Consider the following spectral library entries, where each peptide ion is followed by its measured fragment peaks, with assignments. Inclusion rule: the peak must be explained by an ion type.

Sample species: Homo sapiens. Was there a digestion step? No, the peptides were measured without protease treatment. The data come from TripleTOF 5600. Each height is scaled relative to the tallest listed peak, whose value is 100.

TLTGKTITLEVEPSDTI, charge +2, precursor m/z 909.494
215.133 24 b2
300.120 93 int PSD
304.118 18 int SDT
344.184 26 int TLE
400.254 23 int LTGK
401.169 65 int PSDT
483.291 20 b5-18
501.315 20 b5
514.250 20 y5-18
532.266 76 y5
584.324 19 b6-18
602.361 21 b6
661.306 21 y6
697.427 29 b7-18
715.433 22 b7
816.478 23 b8
911.539 24 b9-18
929.578 48 b9
1058.617 34 b10
1157.705 26 b11
1268.709 36 b12-18
1286.722 100 b12
1686.927 39 b16
Match confidence: high

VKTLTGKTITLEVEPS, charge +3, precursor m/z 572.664
203.101 59 y2
228.170 15 b2
314.140 4 y3-18
329.224 5 b3
344.182 4 int TLE
566.667 6 parent-18(3+)
578.881 6 b11(2+)
600.373 5 b6
692.914 8 b13(2+)
748.436 8 b14-18(2+)
757.457 48 b14(2+)
942.608 6 b9
1043.636 10 b10
1156.642 7 y11-17
1268.718 4 b12-17
1285.767 17 b12
1384.844 28 b13
1485.884 7 a14
1495.881 18 b14-18
1513.882 100 b14
1715.981 12 parent
Match confidence: high

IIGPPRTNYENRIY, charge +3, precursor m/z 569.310
199.177 8 a2
227.172 6 b2
565.300 2 y4
694.327 1 y5
711.863 4 y11(2+)
731.867 1 y12-17(2+)
857.398 2 y6
971.473 1 y7
1072.526 2 y8
1325.683 2 y10
1411.781 2 b12
1422.749 2 y11
1461.723 2 y12-18
1479.741 100 y12
1592.826 12 y13
Match confidence: high